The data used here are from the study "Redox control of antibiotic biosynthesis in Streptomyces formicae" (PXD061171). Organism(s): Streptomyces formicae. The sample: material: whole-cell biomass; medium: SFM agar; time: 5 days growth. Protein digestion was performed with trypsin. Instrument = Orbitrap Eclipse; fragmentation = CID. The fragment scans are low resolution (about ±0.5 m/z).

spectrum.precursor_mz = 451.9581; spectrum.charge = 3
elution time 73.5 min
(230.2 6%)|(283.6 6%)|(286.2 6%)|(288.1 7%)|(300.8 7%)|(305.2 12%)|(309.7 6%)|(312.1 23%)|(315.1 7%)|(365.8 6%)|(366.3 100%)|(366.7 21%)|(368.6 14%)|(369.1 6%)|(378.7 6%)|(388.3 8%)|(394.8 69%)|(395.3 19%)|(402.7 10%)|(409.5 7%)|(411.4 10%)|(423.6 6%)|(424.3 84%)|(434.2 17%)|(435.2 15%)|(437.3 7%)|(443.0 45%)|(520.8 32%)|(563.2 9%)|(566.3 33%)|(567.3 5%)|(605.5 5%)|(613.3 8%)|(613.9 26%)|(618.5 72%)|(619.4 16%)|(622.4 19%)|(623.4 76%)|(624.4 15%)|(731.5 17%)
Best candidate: [+304.2071]-VTLLGDK[+304.2071], 90%
Modifications: a TMTpro tag on the N-terminus and a TMTpro tag on K7; Calculated monoisotopic mass: 1352.8524 Da; Share of listed intensity explained: 54%; Bonds covered: 3 of 6; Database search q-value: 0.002; Protein match: Lipoprotein (KY5_4690c, A0A291QDR2); Taxon: Streptomyces formicae; Measured neutral mass: 1352.852 Da; Order not shown by the fragments: V1-L3, D6-K7
Ion assignments: y2++ 283.6, y3++ 312.1, b4++ 366.3, y4++ 368.6, b5++ 394.8, y1-NH3 434.2, y2 566.3, y2 13C 567.3, y3-H2O 605.5, b3 618.5, b3 13C 619.4, y3 623.4, y3 13C 624.4, b4 731.5